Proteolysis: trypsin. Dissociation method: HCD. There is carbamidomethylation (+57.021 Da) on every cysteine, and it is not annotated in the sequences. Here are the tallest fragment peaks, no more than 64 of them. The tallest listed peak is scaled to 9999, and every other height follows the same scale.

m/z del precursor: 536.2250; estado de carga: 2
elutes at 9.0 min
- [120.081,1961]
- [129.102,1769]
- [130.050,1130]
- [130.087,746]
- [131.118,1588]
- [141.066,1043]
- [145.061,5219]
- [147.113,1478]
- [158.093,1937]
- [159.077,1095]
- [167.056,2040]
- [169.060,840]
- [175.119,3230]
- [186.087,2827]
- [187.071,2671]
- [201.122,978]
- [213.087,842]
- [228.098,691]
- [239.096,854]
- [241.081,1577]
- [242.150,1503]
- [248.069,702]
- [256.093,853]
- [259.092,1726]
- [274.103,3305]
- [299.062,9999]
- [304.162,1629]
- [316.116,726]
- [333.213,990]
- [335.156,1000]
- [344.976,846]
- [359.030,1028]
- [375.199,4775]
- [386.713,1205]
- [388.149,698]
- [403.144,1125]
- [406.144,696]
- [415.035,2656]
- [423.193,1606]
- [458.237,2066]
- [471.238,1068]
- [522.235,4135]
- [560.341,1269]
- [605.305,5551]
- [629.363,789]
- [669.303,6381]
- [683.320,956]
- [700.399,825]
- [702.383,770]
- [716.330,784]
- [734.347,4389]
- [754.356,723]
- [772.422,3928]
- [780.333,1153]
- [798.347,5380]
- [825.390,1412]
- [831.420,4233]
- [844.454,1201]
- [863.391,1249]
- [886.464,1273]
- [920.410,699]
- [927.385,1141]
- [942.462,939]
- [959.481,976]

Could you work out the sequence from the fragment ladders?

A neutral mass of 1070.435 Da follows from the precursor at m/z 536.2250 with charge 2+.

Reading from the C-terminal end, the y series starts at water plus a proton (19.018):
y1 175.119: +156.101 = R
y2 304.162: +129.043 = E
y3 375.199: +71.037 = A
y4 522.235: +147.036 = M(+15.99)
y5 669.303: +147.068 = F
y6 798.347: +129.044 = E
y7 927.385: +129.038 = E
Whole peptide (MH+) minus the last y ion: 144.06 = a gap that may be G + S (this step gives no order)

From a start of one proton (1.007), the b ions read from the N-terminal end:
b2 145.061: +144.054 = a gap that may be G + S (this step gives no order)
b3 274.103: +129.042 = E
b4 403.144: +129.041 = E

The steps fix <gap 144.054>EEFM[Oxidation]AER, where a mass stands for residues that they leave open.

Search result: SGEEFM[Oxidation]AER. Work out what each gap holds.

144.054 = SG (calculated 144.053)
Whole peptide: calculated 1070.434 Da, measured 1070.435.

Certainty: near certain, 99%
Fragment matches: 669.303 [y5]; 605.305 [y5-CH4SO]; 798.347 [y6]; 145.061 [b2]; 375.199 [y3]; 734.347 [y6-CH4SO]; 522.235 [y4]; 274.103 [b3]; 175.119 [y1]; 458.237 [y4-CH4SO]; 120.081 [immonium F]; 158.093 [y1-NH3]; 304.162 [y2]; 863.391 [y7-CH4SO]; 780.333 [y6-H2O]; 927.385 [y7]; 403.144 [b4]; 335.156 [y5 2+]; 256.093 [b3-H2O]; 316.116 [int. GEE]; 920.410 [y8-CH4SO]